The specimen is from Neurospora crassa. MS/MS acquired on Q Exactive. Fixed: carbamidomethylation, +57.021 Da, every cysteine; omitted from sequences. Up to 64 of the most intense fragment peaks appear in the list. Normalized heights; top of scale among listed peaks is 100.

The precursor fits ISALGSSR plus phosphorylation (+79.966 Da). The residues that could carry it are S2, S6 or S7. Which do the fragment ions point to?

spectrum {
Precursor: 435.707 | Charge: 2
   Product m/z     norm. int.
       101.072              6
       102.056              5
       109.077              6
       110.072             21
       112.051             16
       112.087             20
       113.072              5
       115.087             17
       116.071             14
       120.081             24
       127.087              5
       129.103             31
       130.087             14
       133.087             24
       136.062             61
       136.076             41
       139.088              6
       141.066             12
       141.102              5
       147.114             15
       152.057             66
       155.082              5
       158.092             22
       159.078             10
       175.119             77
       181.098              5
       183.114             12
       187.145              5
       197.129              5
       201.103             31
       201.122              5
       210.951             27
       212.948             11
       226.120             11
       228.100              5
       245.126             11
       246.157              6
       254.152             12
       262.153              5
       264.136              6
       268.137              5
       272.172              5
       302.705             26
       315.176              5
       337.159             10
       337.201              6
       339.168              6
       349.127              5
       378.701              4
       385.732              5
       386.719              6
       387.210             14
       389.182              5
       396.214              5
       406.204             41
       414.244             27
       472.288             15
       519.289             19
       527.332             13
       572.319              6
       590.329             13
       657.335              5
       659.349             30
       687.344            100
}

The site turns out to be S2: IS[Phospho]ALGSSR. The evidence from y4 at 406.204, y5 at 519.289 and y6 at 590.329 fits S2 and not S6. Supporting ion data: y4 at 406.204, y5 at 519.289 and y6 at 590.329. Fit: S2, not S7.

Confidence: almost certain, 99%
What each peak is: immonium R-17 = 112.09 | y1-17 = 158.09 | y1 = 175.12 | b2-98 = 183.11 | y2-17 = 245.13 | b3-98 = 254.15 | y2 = 262.15 | p-98^2+ = 386.72 | y4-17 = 389.18 | y4 = 406.20 | y5 = 519.29 | y6-18 = 572.32 | y6 = 590.33 | y7-98 = 659.35